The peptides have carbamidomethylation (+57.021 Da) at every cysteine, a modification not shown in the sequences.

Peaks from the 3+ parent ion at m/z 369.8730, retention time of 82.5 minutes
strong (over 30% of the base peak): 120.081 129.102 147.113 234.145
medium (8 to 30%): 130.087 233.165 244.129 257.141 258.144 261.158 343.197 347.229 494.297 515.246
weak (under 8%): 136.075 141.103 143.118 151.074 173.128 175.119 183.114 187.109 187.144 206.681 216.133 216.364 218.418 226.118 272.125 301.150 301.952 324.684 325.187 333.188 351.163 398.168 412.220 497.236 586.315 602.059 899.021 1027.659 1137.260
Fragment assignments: y1 +K at 147.113, y2 +S at 234.145, y3 +L at 347.229, y4 +F at 494.297, b2 +KD at 244.129, b3 +V at 343.197, b5 +DG at 515.246, y1-H2O at 129.102, y1-NH3 at 130.087, b2-H2O at 226.118, b3-H2O at 325.187, b5-H2O at 497.236, a2 at 216.133, internal FL-CO at 233.165, internal FL at 261.158, internal VDG at 272.125, F immonium at 120.081
What it could be:
1. KDVDGVFLSK: 0.99
PTMs: none
Molecular formula: C50H82N12O16
Monoisotopic mass: 1106.5972 Da
Precursor mass error: -0.0 ppm
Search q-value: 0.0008

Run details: The proteins had been digested by trypsin. The measurements were made on Q Exactive HF.